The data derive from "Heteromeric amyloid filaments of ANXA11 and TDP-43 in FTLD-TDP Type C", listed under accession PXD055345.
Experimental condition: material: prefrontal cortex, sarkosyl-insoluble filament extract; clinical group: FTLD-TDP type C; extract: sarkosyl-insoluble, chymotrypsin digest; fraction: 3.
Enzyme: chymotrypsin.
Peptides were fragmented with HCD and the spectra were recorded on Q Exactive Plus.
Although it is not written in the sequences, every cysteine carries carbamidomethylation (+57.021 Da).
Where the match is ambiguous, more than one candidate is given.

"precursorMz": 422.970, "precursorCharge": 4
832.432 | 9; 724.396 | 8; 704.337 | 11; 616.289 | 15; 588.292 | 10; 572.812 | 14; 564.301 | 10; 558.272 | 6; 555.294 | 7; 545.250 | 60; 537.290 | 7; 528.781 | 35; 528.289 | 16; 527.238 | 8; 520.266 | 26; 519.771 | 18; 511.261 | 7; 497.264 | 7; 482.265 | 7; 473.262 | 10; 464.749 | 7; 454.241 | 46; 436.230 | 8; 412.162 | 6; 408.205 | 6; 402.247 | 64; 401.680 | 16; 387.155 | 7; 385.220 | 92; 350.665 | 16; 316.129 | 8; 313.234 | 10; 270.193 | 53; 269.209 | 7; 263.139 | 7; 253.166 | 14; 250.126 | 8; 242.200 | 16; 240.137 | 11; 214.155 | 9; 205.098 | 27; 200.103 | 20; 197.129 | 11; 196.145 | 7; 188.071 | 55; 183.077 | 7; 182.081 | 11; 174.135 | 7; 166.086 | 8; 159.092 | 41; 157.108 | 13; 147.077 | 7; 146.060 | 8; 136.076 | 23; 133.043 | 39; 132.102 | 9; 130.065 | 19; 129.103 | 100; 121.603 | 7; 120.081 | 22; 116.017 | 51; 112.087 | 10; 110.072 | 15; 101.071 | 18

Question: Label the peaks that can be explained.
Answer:
205.098 y1 +W
704.337 y5
832.432 y6 +K
473.262 y7 2+ +L
537.290 y8 2+ +Q
572.812 y9 2+ +A
270.193 b2 +RL
385.220 b3 +D
545.250 b4 +C
616.289 b5 +A
316.129 y2-NH3
558.272 y4-NH3
408.205 y6-NH3 2+
464.749 y7-NH3 2+
528.289 y8-H2O 2+
528.781 y8-NH3 2+
564.301 y9-NH3 2+
253.166 b2-NH3
527.238 b4-H2O
242.200 a2
588.292 a5
101.071 imm. Q
112.087 imm. R-NH3
133.043 imm. C(cam)
159.092 imm. W

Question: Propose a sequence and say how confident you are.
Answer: RLDCAQLKEKNQW, confident

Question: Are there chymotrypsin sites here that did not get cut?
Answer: No cut occurred after L2 and L7, so the count is 2.

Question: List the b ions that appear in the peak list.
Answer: b2, b3, b4 and b5.